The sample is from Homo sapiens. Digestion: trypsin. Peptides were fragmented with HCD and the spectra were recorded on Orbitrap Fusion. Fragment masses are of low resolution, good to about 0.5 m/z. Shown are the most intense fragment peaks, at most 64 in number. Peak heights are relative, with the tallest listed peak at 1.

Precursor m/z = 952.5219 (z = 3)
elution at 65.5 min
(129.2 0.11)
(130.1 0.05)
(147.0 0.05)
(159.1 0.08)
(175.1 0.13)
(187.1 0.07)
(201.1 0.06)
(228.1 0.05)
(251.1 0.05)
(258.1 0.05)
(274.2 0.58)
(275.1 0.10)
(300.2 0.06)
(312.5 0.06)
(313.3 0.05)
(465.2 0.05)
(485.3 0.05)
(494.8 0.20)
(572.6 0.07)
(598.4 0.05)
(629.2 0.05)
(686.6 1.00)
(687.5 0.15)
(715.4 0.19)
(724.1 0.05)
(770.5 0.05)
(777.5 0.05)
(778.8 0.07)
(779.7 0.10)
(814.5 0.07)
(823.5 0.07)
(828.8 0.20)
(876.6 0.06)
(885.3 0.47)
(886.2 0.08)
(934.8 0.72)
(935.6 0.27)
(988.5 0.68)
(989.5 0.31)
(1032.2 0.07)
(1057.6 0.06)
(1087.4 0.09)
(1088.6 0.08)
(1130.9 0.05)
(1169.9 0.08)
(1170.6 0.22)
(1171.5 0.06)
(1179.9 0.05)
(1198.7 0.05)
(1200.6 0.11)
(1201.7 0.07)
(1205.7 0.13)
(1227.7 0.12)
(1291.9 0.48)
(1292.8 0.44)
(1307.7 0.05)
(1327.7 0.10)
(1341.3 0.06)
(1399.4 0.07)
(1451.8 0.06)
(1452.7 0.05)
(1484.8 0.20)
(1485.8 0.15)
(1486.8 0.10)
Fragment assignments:
ion	m/z
y1+	175.1
a2+	228.1
y2+	274.2
y9++	494.8
b12++	686.6
b13++	715.4
b15++ or y23-H2O+++	828.8
b16++	885.3
b17++	934.8
y9+	988.5
y9+ isotope	989.5
y11+	1200.6
y11+ isotope	1201.7
b24++	1291.9
y14+	1484.8
y14+ isotope	1485.8
Putative IDs:
- RVVLRGEVAYIDGQVLVPPGYGQDVR, probability 90%
Modifications: none
Formula: C128H207N37O37
Calculated mass: 2854.5454 Da
Precursor mass error: -0.5 ppm
Protein: Multifunctional protein CAD (CAD, P27708)
Species: Homo sapiens
Precursor neutral mass: 2854.544 Da